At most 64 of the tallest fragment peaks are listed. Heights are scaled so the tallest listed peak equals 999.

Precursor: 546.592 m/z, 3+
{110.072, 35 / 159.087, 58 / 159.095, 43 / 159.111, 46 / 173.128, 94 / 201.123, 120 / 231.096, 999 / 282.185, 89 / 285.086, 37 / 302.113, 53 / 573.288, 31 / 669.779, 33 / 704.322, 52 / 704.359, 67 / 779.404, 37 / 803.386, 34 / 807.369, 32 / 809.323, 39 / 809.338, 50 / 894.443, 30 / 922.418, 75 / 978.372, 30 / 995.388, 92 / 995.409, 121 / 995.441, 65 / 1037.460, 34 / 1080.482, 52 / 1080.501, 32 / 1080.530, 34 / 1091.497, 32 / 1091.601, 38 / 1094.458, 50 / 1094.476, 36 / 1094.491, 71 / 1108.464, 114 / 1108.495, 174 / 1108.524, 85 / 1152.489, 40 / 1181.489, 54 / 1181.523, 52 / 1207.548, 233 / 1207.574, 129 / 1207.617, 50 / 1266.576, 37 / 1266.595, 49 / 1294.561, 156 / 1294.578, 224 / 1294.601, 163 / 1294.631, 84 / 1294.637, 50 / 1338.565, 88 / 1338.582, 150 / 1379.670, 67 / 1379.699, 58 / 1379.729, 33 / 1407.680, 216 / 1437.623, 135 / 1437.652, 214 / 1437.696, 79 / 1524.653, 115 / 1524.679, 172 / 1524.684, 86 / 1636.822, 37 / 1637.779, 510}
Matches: {"LSVWDYAHQHGIPD": "almost certain"}
PTMs: none | Calculated mass: 1636.7634 Da | Matched intensity: 36% | Cleavages seen: 8 of 13 | Protein match: Cathepsin Z (CTSZ, Q9UBR2) | Protein's organism: Homo sapiens | Precursor neutral mass: 1636.754 Da
Annotated peaks:
231.096,y2
803.386,y7
1037.460,y9
1152.489,y10
1338.582,y11
1437.652,y12
1524.684,y13
201.123,b2
1294.601,b11
1407.680,b12
282.185,b3-H2O
173.128,a2
1266.595,a11
110.072,immonium H

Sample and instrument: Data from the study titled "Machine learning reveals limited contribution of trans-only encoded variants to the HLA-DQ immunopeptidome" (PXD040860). Taxonomy: Homo sapiens. Recorded for this sample: run type: fraction series; strain: IHW09072; material: HLA-homozygous B lymphoblastoid cells; medium: RPMI with 15% fetal bovine serum and sodium pyruvate; extract: HLA-DQ-bound peptides (SPVL3 antibody affinity eluate); fraction: RP-HPLC fraction 22. The peptides went into the measurement without being digested by a protease. Instrument = TripleTOF 5600.